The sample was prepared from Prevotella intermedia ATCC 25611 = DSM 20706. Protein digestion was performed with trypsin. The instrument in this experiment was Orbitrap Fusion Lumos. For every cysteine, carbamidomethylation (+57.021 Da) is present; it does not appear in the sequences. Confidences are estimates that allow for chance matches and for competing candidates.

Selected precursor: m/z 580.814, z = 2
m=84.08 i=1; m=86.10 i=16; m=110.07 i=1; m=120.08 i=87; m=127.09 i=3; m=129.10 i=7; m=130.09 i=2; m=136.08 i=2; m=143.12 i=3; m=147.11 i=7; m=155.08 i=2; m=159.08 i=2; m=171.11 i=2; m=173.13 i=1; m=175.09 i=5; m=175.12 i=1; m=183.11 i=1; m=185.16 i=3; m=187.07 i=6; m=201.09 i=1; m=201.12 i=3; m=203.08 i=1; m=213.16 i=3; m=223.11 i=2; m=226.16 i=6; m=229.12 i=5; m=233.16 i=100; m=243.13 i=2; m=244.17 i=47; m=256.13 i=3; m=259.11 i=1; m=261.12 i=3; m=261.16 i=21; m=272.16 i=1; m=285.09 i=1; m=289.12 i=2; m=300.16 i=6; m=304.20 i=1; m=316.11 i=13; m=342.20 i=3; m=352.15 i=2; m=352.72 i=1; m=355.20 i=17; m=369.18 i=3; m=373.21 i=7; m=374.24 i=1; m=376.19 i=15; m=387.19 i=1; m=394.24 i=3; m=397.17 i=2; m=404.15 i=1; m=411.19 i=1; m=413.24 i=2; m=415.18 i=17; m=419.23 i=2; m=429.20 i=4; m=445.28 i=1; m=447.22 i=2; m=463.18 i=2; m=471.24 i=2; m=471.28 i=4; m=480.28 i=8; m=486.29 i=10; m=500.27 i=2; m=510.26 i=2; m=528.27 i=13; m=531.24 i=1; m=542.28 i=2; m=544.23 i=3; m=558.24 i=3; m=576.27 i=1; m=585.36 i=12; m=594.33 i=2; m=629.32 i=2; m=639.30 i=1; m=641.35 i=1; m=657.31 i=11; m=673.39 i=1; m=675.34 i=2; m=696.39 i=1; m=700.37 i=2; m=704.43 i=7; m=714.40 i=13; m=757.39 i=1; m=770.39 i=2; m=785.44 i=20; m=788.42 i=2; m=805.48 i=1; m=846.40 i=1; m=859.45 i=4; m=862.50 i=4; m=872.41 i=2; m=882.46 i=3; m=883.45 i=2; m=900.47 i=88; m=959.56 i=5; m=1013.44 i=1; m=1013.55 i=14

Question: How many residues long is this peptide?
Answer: The peptide is 10 residues long.

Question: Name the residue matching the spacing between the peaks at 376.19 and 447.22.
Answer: Gap: 71.03 | Match: alanine (A) | Residue mass: 71.04

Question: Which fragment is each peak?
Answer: y1 = 147.11, y2 = 244.17, y3 = 373.21, y4 = 486.29, y5 = 585.36, y6 = 714.40, y7 = 785.44, y8 = 900.47, y9 = 1013.55, b2 = 261.16, b3 = 376.19, b4 = 447.22, b5 = 576.27, b6 = 675.34, b7 = 788.42, y1-H2O = 129.10, y1-NH3 = 130.09, y2-H2O = 226.16, y3-H2O = 355.20, y6-H2O = 696.39, y8-H2O = 882.46, y8-NH3 = 883.45, a2 = 233.16, a4 = 419.23, DA-CO internal = 159.08, VL-CO internal = 185.16, DA internal = 187.07, AE internal = 201.09, LD-CO internal = 201.12, VL internal = 213.16, LD internal = 229.12, LE internal = 243.13, LDA internal = 300.16, DAE internal = 316.11, EVL internal = 342.20, AEVL internal = 413.24, DAEV internal = 415.18, LDAE internal = 429.20, EVLE internal = 471.24, imm(K-NH3) = 84.08, imm(L/I) = 86.10, imm(F) = 120.08

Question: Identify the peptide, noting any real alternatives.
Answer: FLDAEVLEPK (99%)